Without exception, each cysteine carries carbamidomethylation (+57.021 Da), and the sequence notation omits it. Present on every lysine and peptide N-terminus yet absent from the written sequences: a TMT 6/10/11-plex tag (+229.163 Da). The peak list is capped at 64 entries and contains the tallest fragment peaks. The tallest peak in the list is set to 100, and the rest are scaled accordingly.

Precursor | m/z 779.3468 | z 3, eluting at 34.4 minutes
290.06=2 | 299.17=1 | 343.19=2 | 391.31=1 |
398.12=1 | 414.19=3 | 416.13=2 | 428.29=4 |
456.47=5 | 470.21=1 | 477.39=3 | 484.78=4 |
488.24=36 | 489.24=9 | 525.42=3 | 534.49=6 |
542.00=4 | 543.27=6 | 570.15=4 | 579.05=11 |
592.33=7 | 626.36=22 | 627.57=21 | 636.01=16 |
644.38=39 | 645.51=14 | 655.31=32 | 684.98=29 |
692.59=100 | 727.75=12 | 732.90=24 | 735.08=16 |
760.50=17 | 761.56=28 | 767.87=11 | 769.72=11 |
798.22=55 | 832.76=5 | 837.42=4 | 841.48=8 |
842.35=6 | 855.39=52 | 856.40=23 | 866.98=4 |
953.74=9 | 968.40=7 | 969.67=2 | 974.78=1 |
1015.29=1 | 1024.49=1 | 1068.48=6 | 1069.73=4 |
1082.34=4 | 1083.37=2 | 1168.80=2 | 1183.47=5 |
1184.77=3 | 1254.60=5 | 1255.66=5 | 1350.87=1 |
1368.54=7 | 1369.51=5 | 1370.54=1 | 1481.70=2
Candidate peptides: {"LLS(ph)SNEDDANILSS(ph)PTDR": "65%", "LLSS(ph)NEDDANILSS(ph)PTDR": "30%"}
The site of the modification is ambiguous.
Protein's organism: Homo sapiens | Observed mass: 2335.019 Da
Marked peaks (best match): 488.24 (y4), 655.31 (y5), 855.39 (y7), 968.40 (y8), 484.78 (y8(2+)), 542.00 (y9(2+)), 456.47 (b2), 1068.48 (b7), 1183.47 (b8), 592.33 (b8(2+)), 1254.60 (b9), 1368.54 (b10), 684.98 (b10(2+)), 1481.70 (b11), 798.22 (b12(2+)), 841.48 (b13(2+)), 644.38 (y6-H3PO4), 837.42 (y7-H2O), 525.42 (b3-H3PO4), 579.05 (b9-H3PO4(2+)), 636.01 (b10-H3PO4(2+)), 692.59 (y12(2+) or b11-H3PO4(2+)), 489.24 (y4 13C), 645.51 (y6-H3PO4 13C), 856.40 (y7 13C), 1255.66 (b9 13C), 1369.51 (b10 13C)

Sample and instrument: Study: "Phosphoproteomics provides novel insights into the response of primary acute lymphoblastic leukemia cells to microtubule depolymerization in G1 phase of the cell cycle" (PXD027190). Derived from Homo sapiens. Sample details: strain: ALL-5 primary acute lymphoblastic leukemia cells; material: cells (G1 phase, elutriated); health: acute lymphoblastic leukemia; medium: Iscove's Modified Dulbecco's Medium with supplements; extract: phosphopeptide enriched (TiO2 and Fe-NTA). The digesting enzyme was trypsin. Instrument = Orbitrap Fusion Lumos. Expect fragment mass errors of up to 0.5 m/z.